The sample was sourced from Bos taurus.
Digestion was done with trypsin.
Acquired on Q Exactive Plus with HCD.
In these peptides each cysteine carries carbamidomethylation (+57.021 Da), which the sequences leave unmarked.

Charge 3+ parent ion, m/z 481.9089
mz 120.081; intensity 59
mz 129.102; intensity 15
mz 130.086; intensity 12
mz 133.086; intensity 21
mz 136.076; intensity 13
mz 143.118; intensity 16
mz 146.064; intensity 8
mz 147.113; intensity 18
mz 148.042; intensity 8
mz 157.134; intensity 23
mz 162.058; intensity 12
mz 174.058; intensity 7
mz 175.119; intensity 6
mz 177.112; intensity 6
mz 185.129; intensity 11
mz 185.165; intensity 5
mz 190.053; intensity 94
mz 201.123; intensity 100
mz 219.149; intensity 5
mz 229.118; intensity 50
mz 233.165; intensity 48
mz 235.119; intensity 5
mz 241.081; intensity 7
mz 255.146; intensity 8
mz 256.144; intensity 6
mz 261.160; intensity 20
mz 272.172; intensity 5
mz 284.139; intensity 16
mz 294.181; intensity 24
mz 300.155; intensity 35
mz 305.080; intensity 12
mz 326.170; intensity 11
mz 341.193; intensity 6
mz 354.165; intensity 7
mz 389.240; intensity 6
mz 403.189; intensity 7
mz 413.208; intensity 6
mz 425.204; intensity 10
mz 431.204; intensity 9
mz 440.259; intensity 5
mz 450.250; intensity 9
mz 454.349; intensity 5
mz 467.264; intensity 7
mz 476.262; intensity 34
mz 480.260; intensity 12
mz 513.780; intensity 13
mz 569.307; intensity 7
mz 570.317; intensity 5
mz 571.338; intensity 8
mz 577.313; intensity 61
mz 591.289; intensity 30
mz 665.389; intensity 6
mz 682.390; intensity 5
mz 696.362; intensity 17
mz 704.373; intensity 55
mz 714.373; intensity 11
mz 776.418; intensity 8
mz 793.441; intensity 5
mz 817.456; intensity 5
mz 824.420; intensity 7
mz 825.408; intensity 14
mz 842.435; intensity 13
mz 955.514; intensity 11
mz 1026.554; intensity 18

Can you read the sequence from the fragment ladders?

Charge 3+ and m/z 481.9089 put the neutral mass of the precursor at 1442.705 Da.

y ions: C-terminus first, starting mass water plus a proton (19.018):
y1 147.113: +128.095 = K
y2 294.181: +147.068 = F
y3 480.260: +186.079 = W
y4 577.313: +97.053 = P
y5 714.373: +137.060 = H
y6 842.435: +128.062 = Q
y7 955.514: +113.079 = L/I
y8 1026.554: +71.040 = A
Mass difference, last y ion to MH+: 417.16 = an unresolved gap

The b ladder begins at 1.007 (a proton) and is read from the N-terminus:
b1 190.053: +189.046 = M(+15.99) with the terminal +42.01
b2 305.080: +115.027 = D

Across the two ladders, b 305.080 to the complement of y 1026.554: 113.09 = L/I

With a calculated mass of 1442.702 Da, (+42.01)-M(+15.99)DIAIQHPWFK is the matched peptide. Caveat: nothing in these steps tells L from I.

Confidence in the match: very high
Interpreted peaks: 190.053 (b1) | 577.313 (y4) | 120.081 (imm. F) | 300.155 (internal DIA) | 476.262 (internal IQHP) | 294.181 (y2) | 147.113 (y1) | 1026.554 (y8) | 129.102 (y1-H2O) | 825.408 (y6-NH3) | 513.780 (y8++) | 842.435 (y6) | 130.086 (y1-NH3) | 480.260 (y3) | 162.058 (a1) | 305.080 (b2) | 714.373 (y5) | 955.514 (y7) | 425.204 (b7-H2O++) | 241.081 (b2-CH4SO) | 354.165 (b3-CH4SO) | 413.208 (y6-NH3++) | 570.317 (y9++)